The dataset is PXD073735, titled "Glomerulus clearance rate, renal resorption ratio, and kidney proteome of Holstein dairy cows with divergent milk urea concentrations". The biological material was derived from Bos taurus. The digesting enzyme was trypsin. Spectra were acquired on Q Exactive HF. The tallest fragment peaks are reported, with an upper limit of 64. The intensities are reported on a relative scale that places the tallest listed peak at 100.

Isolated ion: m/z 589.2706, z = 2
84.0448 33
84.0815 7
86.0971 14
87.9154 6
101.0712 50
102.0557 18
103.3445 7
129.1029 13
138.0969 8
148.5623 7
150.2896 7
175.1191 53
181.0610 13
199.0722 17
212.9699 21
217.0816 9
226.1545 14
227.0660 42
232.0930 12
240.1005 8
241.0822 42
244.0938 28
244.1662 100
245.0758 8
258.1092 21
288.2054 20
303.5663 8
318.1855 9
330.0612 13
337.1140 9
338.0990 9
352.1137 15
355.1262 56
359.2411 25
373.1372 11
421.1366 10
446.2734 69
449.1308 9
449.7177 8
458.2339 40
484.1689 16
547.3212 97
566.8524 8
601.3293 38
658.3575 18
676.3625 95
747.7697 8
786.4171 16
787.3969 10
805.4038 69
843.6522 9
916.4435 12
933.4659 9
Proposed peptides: {"EDQEETSAIR": "99%"}
PTMs: none; Chemical formula: C46H76N14O22; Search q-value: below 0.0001; Species: Bos taurus; Measured neutral mass: 1176.527 Da
Marked peaks: y5+ at 547.32; y6+ at 676.36; y4+ at 446.27; y7+ at 805.40; b3-H2O+ at 355.13; y1+ at 175.12; immonium Q at 101.07; b2-H2O+ at 227.07; y8-H2O++ at 458.23; immonium E-H2O at 84.04; internal DQ at 244.09; y3+ at 359.24; internal QE at 258.11; y2+ at 288.21; a1+ at 102.06; y6-H2O+ at 658.36; b4-H2O+ at 484.17; immonium L/I at 86.10; y8-NH3+ at 916.44; b3+ at 373.14; y7-H2O+ at 787.40; y8+ at 933.47; a2+ at 217.08; b2+ at 245.08; internal QE-H2O at 240.10